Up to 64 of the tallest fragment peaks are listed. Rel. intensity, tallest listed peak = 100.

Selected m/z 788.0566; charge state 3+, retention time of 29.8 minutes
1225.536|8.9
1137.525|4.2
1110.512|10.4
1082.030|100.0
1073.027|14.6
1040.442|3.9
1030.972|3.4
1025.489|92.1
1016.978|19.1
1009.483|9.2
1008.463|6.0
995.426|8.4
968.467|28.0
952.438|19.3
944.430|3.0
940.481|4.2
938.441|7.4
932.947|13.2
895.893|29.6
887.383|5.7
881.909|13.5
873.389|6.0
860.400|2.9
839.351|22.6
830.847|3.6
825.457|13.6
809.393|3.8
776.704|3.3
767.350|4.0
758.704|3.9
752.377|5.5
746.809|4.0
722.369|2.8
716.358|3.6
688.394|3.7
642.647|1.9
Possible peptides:
1) AQINATFNRYQDDHGEEILK, highly likely
Mods: none
Calculated mass: 2361.1349 Da
Intensity explained: 62%
Bond coverage: 8 of 19
Precursor neutral mass: 2361.148 Da
Stretches of unproven order: A1-Q2, T6-D12, G15-E17, I18-K20
Fragment ions:
688.39: y6
825.46: y7
932.95: y15(2+)
940.48: y8
968.47: y16(2+)
995.43: b17(2+)
1016.98: y17-NH3(2+)
1025.49: y17(2+)
1073.03: y18-H2O(2+)
1082.03: y18(2+)
1137.53: y19-NH3(2+)

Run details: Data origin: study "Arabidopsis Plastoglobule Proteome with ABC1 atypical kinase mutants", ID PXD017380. The sample material stems from Arabidopsis thaliana. Experimental condition: strain: Col-0; time: 2.5 weeks growth; medium: soil, 16 hour photoperiod. Protein digestion was performed with trypsin. Measurements were performed with Q Exactive as the instrument.